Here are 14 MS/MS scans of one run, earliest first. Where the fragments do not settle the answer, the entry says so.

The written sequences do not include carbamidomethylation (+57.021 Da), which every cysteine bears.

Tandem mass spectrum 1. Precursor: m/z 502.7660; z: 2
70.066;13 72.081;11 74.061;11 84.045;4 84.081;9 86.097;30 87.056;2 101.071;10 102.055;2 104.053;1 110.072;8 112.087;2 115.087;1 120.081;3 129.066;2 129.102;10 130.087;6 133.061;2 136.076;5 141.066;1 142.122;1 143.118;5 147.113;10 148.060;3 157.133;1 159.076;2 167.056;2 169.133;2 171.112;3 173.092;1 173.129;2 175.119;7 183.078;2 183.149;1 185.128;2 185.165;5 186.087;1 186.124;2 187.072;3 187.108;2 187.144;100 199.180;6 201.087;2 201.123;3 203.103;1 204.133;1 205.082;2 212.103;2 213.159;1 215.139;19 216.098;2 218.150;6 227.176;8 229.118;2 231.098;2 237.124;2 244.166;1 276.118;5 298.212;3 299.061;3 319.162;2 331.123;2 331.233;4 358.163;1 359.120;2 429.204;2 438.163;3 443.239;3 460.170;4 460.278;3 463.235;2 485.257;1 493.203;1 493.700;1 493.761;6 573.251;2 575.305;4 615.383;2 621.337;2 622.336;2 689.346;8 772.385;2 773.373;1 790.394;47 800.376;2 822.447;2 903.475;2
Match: no confident match

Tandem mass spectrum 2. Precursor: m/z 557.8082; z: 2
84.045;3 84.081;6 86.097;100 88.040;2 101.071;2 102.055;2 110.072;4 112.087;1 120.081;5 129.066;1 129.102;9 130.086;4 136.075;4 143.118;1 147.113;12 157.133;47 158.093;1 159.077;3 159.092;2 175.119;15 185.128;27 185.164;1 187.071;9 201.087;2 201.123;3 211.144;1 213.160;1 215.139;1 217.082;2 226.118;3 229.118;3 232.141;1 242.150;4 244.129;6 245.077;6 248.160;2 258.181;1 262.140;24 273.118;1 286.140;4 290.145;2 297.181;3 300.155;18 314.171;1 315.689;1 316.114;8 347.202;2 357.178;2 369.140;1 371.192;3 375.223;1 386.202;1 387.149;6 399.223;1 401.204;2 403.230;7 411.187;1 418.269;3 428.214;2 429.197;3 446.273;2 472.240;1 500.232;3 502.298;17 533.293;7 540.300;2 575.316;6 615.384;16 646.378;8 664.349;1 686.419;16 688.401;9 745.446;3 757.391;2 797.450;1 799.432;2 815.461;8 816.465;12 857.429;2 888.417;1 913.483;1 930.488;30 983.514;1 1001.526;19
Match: unidentified

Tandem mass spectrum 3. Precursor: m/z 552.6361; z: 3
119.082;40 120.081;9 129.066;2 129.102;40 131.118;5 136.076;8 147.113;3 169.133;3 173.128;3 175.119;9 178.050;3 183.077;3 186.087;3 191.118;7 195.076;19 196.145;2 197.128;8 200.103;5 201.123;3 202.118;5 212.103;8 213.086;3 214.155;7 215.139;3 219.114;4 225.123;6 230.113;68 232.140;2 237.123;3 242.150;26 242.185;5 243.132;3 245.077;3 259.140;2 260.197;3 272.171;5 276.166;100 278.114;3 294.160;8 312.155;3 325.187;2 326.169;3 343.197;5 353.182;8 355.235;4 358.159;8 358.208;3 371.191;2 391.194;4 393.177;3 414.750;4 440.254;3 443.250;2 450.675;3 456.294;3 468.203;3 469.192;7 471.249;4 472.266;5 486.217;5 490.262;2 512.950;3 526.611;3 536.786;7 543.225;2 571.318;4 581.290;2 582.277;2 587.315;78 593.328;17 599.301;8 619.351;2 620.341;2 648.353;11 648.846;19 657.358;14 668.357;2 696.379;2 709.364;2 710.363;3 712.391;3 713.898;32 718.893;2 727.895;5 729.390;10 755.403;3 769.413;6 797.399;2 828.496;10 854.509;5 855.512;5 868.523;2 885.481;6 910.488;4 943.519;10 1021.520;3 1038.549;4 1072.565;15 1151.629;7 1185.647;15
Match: TQIQLEDLKPVDTR
Estimated confidence: near certain
Alternatives: none close
Annotation: internal-PV-CO at 169.133, y1 at 175.119, internal-PV at 197.128, a2 at 202.118, b2-H2O at 212.103, b2-NH3 at 213.086, internal-QI-CO at 214.155, internal-LE-CO at 215.139, internal-LE-H2O at 225.123, b2 at 230.113, y4-NH3++ at 237.123, internal-QI at 242.150, internal-LK at 242.185, internal-LE at 243.132, internal-ED at 245.077, y2-NH3 at 259.140, y2 at 276.166, y5++ at 294.160, internal-PVD at 312.155, b3-H2O at 325.187, b3-NH3 at 326.169, b3 at 343.197, internal-QLE-H2O at 353.182, internal-IQL at 355.235, internal-LED at 358.159, y6++ at 358.208, internal-QLE at 371.191, y3 at 391.194, y7++ at 414.750, y8++ at 472.266, internal-QLED at 486.217, y4 at 490.262, y9++ at 536.786, y5 at 587.315, y10++ at 593.328, y11-H2O++ at 648.353, y11-NH3++ at 648.846, y11++ at 657.358, y12++ at 713.898, y13-NH3++ at 769.413, y7 at 828.496, y8 at 943.519, y9 at 1072.565, y10 at 1185.647

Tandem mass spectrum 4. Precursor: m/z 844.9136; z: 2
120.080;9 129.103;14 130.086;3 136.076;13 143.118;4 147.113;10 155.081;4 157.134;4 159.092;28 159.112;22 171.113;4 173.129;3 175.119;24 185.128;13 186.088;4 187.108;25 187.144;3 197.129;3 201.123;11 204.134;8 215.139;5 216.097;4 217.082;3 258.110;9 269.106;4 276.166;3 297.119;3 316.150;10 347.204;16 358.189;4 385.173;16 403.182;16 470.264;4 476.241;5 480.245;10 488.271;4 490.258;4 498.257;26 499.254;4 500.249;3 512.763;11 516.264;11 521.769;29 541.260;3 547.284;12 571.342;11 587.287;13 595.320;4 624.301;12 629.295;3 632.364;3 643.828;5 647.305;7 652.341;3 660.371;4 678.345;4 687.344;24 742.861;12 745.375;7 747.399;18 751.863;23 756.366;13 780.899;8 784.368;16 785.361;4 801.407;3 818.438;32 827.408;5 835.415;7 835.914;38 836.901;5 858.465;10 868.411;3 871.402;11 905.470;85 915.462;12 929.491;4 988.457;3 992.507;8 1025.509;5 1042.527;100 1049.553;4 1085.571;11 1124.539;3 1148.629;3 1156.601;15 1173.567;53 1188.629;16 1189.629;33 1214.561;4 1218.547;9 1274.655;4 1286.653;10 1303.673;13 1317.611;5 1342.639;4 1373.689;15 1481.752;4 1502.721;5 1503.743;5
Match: SVESLMHSASIGE[+14.0157]ATR
Estimated confidence: very likely
Alternatives: none close
Annotation: internal-IG-CO at 143.118, a2 at 159.112, internal-IG at 171.113, internal-SL-CO at 173.129, y1 at 175.119, b2 at 187.108, internal-SL at 201.123, internal-ES at 217.082, internal-MH at 269.106, y2 at 276.166, b3 at 316.150, y3 at 347.204, b4-H2O at 385.173, b4 at 403.182, a5 at 488.271, y4 at 490.258, b5-H2O at 498.257, y10-H2O++ at 512.763, b5 at 516.264, y10++ at 521.769, y5 at 547.284, y11++ at 587.287, b6-H2O at 629.295, y12++ at 643.828, b6 at 647.305, y6 at 660.371, y13-H2O++ at 678.345, y13++ at 687.344, y14-H2O++ at 742.861, y7 at 747.399, y14++ at 751.863, a7 at 756.366, b7 at 784.368, y15++ at 801.407, y8 at 818.438, precursor-H2O++ at 835.914, b8 at 871.402, y9 at 905.470, y10-NH3 at 1025.509, y10 at 1042.527, b11-H2O at 1124.539, y11 at 1173.567, y12 at 1286.653, b13 at 1342.639, y13 at 1373.689, y14 at 1502.721

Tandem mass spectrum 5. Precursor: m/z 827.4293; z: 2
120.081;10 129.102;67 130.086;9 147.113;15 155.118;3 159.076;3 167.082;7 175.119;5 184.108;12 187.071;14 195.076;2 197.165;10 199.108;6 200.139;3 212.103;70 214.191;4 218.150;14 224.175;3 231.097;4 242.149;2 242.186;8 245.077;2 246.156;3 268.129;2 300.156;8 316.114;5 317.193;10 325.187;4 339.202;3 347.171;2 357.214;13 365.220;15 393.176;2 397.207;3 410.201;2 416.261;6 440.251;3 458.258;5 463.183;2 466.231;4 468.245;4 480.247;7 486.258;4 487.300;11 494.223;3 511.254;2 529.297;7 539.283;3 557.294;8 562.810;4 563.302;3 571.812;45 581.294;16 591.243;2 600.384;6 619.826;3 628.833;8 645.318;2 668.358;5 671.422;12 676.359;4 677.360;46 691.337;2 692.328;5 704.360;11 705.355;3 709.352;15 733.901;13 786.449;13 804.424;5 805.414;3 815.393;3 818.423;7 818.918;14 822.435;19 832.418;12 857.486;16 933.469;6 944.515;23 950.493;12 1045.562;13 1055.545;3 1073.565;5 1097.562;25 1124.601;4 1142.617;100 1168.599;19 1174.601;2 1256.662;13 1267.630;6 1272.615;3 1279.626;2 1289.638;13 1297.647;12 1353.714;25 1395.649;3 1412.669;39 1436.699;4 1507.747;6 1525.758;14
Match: GELPNPTSADAIAVAAR selected as M+1
Estimated confidence: very likely
Alternatives: none close
Annotation: a2 at 159.076, y1 at 175.119, internal-PN-CO at 184.108, b2 at 187.071, internal-PT at 199.108, internal-PN at 212.103, internal-AVA at 242.149, y2 at 246.156, b3 at 300.156, y3 at 317.193, internal-LPN at 325.187, b4 at 397.207, internal-PNPT at 410.201, y4 at 416.261, y5 at 487.300, b5-NH3 at 494.223, b5 at 511.254, y12-H2O++ at 562.810, y12-NH3++ at 563.302, y12++ at 571.812, y6 at 600.384, y13-H2O++ at 619.826, y13++ at 628.833, y14-H2O++ at 668.358, y7 at 671.422, y14++ at 677.360, b7-H2O at 691.337, b7-NH3 at 692.328, b7 at 709.352, y15++ at 733.901, y8 at 786.449, precursor-NH3++ at 818.423, precursor-NH3++ iso1 at 818.918, y9 at 857.486, y10 at 944.515, y11 at 1045.562, y12-H2O at 1124.601, y12 at 1142.617, y13 at 1256.662, y14 at 1353.714

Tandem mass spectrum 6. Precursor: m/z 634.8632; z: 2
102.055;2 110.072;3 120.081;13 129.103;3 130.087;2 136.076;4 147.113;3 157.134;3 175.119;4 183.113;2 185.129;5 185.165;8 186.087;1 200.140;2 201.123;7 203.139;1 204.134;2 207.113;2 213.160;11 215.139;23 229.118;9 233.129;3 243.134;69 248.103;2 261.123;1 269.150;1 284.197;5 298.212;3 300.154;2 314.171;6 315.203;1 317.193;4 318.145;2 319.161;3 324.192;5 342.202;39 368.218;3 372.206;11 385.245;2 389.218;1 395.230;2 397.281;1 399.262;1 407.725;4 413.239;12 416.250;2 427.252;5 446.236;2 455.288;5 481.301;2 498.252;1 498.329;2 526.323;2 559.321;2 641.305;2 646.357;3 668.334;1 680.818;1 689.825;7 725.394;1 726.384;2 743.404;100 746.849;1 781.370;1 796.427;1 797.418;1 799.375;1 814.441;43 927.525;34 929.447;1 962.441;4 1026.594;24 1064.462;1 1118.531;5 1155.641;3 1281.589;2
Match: no peptide assigned

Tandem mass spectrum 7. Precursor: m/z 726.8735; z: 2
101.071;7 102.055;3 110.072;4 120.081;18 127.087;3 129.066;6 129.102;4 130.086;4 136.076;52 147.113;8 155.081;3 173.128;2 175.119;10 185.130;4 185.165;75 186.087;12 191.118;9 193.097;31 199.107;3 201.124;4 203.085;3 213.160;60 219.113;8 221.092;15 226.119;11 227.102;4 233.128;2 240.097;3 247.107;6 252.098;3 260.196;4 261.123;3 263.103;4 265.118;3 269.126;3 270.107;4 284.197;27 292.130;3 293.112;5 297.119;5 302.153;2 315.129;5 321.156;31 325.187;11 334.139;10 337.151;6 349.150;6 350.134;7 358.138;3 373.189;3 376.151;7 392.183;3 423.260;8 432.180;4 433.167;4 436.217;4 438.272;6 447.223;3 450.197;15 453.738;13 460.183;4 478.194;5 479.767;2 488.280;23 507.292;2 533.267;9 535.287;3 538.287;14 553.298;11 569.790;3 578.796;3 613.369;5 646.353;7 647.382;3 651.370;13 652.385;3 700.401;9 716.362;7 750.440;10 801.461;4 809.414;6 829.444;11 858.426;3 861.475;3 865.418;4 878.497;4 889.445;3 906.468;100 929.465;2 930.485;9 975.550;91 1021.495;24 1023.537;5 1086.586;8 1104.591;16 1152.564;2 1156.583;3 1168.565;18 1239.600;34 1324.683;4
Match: VIAFDPYLTQER selected as M+1
Estimated confidence: very likely
Alternatives: none close
Annotation: immonium Q at 101.071, immonium E at 102.055, immonium F at 120.081, immonium Y at 136.076, y1 at 175.119, internal-IA at 185.130, a2 at 185.165, internal-AF-CO at 191.118, b2 at 213.160, internal-AF at 219.113, internal-PY-CO at 233.128, internal-PY at 261.123, internal-FD at 263.103, b3 at 284.197, internal-AFD at 334.139, internal-DPY at 376.151, internal-IAFD at 447.223, y7++ at 453.738, y4 at 533.267, y5 at 646.353, y6 at 809.414, y7-NH3 at 889.445, y7 at 906.468, y8 at 1021.495, y9 at 1168.565, y10 at 1239.600

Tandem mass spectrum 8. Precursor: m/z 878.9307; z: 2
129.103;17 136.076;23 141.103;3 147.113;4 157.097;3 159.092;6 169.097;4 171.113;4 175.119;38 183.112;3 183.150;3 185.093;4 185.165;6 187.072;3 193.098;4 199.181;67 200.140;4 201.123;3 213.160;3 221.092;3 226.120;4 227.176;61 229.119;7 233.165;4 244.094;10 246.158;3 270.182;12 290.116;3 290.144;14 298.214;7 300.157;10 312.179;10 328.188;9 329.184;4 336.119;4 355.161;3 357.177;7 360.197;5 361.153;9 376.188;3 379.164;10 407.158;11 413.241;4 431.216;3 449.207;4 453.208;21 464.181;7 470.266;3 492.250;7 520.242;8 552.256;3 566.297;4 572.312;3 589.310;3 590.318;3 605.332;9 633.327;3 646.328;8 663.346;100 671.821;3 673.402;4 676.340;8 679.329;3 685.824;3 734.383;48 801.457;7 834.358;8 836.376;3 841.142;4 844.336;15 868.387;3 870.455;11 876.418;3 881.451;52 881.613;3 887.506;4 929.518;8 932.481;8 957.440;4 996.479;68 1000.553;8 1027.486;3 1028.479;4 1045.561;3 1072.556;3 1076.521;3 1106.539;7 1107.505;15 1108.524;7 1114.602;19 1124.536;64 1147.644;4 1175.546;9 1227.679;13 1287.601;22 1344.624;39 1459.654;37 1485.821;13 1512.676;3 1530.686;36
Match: not identified

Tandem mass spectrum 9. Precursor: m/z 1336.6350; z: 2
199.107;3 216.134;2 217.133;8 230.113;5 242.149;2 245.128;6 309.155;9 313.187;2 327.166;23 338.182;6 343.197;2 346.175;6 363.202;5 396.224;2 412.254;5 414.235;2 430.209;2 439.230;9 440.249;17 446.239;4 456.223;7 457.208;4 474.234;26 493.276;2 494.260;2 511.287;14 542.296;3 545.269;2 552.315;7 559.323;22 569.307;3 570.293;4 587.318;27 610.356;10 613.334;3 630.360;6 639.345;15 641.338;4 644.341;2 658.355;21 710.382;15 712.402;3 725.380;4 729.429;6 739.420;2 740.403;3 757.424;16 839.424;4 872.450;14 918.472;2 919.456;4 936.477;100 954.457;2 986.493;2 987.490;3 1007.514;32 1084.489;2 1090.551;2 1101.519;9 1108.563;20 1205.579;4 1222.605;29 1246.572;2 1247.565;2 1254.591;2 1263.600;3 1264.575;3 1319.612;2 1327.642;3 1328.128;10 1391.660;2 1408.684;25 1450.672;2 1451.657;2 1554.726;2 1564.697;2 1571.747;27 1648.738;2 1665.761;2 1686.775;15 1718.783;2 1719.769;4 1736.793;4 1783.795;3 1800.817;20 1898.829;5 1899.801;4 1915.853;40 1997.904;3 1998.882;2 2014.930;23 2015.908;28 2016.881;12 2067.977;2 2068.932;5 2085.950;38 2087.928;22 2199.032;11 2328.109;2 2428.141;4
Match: no reliable match

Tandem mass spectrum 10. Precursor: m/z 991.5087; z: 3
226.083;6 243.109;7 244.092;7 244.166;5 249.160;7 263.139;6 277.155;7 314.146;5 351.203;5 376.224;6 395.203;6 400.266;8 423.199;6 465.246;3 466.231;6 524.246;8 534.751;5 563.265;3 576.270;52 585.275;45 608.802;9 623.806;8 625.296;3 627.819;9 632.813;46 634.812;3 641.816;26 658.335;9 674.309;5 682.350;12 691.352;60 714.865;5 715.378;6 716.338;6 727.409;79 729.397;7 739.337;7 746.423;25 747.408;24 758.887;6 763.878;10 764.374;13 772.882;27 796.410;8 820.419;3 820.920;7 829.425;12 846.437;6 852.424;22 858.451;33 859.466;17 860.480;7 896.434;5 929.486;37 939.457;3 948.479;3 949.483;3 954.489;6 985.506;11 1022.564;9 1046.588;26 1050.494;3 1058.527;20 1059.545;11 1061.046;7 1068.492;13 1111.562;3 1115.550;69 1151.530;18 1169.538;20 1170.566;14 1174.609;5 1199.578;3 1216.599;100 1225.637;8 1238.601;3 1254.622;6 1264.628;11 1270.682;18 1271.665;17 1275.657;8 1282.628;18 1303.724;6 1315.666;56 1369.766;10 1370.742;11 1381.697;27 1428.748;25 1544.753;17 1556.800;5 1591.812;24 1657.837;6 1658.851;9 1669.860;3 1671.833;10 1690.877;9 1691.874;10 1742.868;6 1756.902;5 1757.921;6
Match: none found

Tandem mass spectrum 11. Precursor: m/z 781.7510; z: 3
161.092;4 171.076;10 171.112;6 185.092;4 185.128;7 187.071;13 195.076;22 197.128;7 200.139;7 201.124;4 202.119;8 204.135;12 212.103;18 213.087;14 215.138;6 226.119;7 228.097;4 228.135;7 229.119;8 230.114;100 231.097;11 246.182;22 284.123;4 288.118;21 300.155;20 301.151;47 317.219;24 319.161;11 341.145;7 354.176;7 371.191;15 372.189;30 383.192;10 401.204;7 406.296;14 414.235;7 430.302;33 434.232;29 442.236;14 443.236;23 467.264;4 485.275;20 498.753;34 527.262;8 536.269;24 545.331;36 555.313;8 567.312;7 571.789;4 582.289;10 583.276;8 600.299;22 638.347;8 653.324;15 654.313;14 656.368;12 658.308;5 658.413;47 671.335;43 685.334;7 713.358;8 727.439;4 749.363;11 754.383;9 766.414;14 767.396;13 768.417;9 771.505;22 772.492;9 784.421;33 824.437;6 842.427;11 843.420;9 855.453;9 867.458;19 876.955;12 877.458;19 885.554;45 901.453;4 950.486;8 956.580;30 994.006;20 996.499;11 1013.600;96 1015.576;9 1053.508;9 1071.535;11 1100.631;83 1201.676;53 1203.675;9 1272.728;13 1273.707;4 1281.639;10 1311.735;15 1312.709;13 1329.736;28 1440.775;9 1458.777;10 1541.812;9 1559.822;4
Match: none found

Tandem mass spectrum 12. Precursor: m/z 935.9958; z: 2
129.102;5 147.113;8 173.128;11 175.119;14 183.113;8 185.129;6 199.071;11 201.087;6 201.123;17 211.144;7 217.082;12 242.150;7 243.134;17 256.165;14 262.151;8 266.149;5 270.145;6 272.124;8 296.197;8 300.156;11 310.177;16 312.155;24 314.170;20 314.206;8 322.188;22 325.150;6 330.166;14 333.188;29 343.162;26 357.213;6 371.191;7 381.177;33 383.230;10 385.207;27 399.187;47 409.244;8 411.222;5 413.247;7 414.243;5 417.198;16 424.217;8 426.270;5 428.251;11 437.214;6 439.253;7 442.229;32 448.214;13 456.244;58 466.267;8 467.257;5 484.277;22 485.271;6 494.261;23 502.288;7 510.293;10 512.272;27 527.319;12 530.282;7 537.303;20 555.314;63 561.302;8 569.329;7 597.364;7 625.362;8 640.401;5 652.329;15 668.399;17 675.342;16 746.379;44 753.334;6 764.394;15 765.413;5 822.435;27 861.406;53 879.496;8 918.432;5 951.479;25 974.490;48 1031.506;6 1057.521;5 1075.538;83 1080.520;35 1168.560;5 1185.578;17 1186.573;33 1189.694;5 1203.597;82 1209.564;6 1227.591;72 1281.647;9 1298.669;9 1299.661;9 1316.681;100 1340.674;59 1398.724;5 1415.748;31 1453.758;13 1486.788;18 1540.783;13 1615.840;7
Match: no reliable match

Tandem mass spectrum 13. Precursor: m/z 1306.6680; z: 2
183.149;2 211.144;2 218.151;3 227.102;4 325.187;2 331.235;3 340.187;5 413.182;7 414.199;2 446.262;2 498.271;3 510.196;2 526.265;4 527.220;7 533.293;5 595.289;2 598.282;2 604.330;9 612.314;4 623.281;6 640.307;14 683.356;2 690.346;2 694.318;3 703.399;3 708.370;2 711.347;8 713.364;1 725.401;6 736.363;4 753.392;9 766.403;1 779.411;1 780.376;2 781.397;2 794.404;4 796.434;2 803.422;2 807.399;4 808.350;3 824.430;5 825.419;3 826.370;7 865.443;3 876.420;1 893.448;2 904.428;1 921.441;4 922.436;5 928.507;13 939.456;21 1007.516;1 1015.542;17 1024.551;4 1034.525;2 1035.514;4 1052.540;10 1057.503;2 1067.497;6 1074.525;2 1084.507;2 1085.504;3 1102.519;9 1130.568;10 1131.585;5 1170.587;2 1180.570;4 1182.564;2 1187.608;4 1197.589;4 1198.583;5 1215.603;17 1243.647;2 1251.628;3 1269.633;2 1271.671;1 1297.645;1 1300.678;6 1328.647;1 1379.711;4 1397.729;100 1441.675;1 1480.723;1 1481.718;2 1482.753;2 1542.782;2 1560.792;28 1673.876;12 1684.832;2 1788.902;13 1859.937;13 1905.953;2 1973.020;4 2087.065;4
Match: unassigned

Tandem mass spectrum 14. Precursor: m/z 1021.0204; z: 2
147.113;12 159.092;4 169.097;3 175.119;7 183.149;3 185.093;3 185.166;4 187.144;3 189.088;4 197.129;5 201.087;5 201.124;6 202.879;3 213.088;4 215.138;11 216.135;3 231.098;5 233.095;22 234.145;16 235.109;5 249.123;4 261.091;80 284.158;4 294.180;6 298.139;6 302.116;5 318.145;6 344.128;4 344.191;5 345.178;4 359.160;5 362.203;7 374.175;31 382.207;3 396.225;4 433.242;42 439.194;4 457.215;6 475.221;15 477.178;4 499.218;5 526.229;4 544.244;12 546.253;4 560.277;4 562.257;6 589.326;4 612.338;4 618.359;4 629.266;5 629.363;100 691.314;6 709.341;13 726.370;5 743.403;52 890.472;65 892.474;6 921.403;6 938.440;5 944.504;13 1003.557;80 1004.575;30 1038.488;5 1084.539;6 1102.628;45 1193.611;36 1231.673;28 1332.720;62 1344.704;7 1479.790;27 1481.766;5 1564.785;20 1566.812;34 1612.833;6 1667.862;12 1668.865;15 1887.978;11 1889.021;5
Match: MELTSFSE[+14.0157]VLFNPVAQSK
Estimated confidence: toss-up
Alternatives: none close
Annotation: y1 at 147.113, internal-LT-CO at 187.144, internal-TS at 189.088, internal-PV at 197.129, internal-SE[+14.0157]-H2O at 213.088, internal-LT at 215.138, y2-H2O at 216.135, internal-SE[+14.0157] at 231.098, a2 at 233.095, y2 at 234.145, internal-SF at 235.109, b2 at 261.091, y3-H2O at 344.191, y3-NH3 at 345.178, y3 at 362.203, b3 at 374.175, internal-NPVA at 382.207, internal-PVAQ at 396.225, y4 at 433.242, b4-H2O at 457.215, b4 at 475.221, b5-H2O at 544.244, b5 at 562.257, y6-NH3 at 612.338, y6 at 629.363, b6-H2O at 691.314, y7-NH3 at 726.370, y7 at 743.403, y8 at 890.472, b8-H2O at 921.403, y9 at 1003.557, b9 at 1038.488, y10 at 1102.628, y12 at 1332.720, y13 at 1479.790, y14 at 1566.812, y15 at 1667.862, y15 iso1 at 1668.865

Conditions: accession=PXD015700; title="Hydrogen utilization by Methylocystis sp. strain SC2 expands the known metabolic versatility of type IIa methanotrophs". The sample under study is from Methylocystis hydrogenophila. Conditions of this sample: strain: SC2; material: cells. Enzyme used for proteolysis: trypsin. Measured on Q Exactive.